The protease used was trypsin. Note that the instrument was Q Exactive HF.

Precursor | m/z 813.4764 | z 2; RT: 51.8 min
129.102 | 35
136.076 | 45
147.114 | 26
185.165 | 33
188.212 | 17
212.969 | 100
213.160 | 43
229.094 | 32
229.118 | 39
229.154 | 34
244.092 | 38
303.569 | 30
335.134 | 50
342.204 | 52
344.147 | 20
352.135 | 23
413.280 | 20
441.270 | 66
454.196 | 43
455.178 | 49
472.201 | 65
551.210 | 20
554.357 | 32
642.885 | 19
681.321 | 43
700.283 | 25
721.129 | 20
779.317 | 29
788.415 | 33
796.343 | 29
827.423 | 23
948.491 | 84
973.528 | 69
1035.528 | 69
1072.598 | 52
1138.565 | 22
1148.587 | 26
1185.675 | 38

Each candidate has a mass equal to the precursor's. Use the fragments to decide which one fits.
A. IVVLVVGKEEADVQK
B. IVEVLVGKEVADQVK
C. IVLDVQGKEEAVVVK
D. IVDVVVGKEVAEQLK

IVEVLVGKEVADQVK, listed as B. Matched fragment ions of the b and y series: 2 for A, 10 for B, 4 for C and 2 for D.

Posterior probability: 0.99
Annotated peaks:
973.528	y(9)
441.270	b(4)
1072.598	y(10)
342.204	b(3)
213.160	b(2)
1185.675	y(11)
129.102	y(1)-18
229.154	y(2)-17
788.415	y(7)
185.165	a(2)
554.357	b(5)
147.114	y(1)
642.885	y(12)(2+)